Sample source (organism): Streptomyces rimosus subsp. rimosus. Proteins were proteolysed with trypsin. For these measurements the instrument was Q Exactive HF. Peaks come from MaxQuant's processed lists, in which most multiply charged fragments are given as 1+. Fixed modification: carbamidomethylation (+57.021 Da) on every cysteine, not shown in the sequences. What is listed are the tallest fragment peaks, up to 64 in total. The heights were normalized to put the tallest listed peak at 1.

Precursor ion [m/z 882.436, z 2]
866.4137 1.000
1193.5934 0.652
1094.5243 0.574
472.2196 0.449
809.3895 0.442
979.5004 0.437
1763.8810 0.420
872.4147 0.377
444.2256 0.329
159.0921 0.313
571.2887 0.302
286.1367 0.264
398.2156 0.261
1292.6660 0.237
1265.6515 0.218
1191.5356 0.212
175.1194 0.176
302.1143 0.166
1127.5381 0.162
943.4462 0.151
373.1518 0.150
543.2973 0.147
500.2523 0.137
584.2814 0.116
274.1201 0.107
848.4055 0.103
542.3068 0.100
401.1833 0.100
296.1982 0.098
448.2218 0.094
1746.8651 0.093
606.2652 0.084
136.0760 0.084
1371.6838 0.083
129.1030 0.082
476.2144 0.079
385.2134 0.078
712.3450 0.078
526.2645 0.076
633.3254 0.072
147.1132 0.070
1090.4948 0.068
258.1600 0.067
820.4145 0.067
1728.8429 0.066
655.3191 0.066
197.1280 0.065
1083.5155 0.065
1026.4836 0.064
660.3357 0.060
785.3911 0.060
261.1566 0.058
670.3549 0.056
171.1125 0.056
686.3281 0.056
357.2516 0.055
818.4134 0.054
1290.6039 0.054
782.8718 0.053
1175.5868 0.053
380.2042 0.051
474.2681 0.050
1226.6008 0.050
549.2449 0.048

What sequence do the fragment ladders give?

The neutral mass is 1762.857 Da for the 2+ precursor at m/z 882.436.

From the C-terminus, the y series, with water plus one proton (19.018) as its origin:
y1 147.1132: +128.0954 = K
y ion 261.1566: +114.0434 = tentatively N, or G + G
y ion 398.2156: +137.0590 = H
y ion 584.2814: +186.0658 = possibly W, or A + D, or E + G (order not shown)
y ion 655.3191: +71.0377 = A
y ion 712.3450: +57.0259 = G
y ion 809.3895: +97.0445 = P
y ion 866.4137: +57.0242 = G
y ion 979.5004: +113.0867 = L/I
y ion 1094.5243: +115.0239 = D
y ion 1193.5934: +99.0691 = V
y ion 1292.6660: +99.0726 = V
From the last y ion to the whole peptide (MH+): 471.20 = a gap of unknown composition

b series | from N-terminus | start H+ (1.007):
b2 171.1125: +170.1052 = possibly A + V, or G + L/I (order not shown)
b3 286.1367: +115.0242 = D
b4 472.2196: +186.0829 = W
b5 571.2887: +99.0691 = V
b6 670.3549: +99.0662 = V
b7 785.3911: +115.0362 = D

So far the sequence reads [170.1052]DWVVDLGPGA[186.0658]H[114.0434]K, with masses in place of the unread parts. Each L may be isoleucine.

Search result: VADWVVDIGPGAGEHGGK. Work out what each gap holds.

VA weighs 170.106, for the gap of 170.1052.
GE weighs 186.064, for the gap of 186.0658.
GG weighs 114.043, for the gap of 114.0434.
The whole peptide comes to 1762.864 Da, against 1762.857 measured.

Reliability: secure, 99%
Assigned peaks: [(147.1132, "y1"), (261.1566, "y3"), (398.2156, "y4"), (584.2814, "y6"), (655.3191, "y7"), (712.3450, "y8"), (809.3895, "y9"), (866.4137, "y10"), (979.5004, "y11"), (1094.5243, "y12"), (1193.5934, "y13"), (1292.6660, "y14"), (171.1125, "b2"), (286.1367, "b3"), (472.2196, "b4"), (571.2887, "b5"), (670.3549, "b6"), (785.3911, "b7"), (129.1030, "y1-H2O"), (380.2042, "y4-H2O"), (848.4055, "y10-H2O"), (1175.5868, "y13-H2O"), (444.2256, "a4"), (543.2973, "a5"), (1763.8810, "precursor"), (274.1201, "internal-DW-CO"), (302.1143, "internal-DW"), (373.1518, "internal-ADW"), (401.1833, "internal-DWV"), (500.2523, "internal-DWVV"), (549.2449, "internal-PGAGEH"), (159.0921, "imm(W)")]